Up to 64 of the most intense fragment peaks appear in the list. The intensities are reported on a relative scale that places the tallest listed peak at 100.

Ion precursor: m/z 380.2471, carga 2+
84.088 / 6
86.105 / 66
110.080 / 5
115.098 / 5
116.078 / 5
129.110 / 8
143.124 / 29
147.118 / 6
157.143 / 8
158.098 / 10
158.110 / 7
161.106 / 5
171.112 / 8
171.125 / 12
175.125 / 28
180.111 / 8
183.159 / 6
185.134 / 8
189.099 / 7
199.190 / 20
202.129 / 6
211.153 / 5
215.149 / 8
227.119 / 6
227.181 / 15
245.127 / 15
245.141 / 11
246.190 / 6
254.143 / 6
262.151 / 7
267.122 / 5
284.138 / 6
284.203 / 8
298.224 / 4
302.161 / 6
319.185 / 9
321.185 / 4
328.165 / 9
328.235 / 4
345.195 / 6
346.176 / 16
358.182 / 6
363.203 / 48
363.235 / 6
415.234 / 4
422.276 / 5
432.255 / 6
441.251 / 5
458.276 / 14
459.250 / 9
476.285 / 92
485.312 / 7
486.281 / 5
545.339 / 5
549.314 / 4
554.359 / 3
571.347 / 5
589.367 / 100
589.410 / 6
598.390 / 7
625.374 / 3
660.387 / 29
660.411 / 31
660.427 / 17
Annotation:
ion	m/z
y2	262.15
y3	363.20
y4	476.29
y5	589.37
y6	660.41
b2	171.11
y2-NH3	245.13
y3-H2O	345.20
y3-NH3	346.18
y4-H2O	458.28
y4-NH3	459.25
y5-H2O	571.35
Top hit: VAILTSR 70% or VALITSR 30%

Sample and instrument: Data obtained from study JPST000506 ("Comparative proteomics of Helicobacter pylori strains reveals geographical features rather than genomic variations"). Sample conditions: organism: Helicobacter pylori. Proteolysis: trypsin.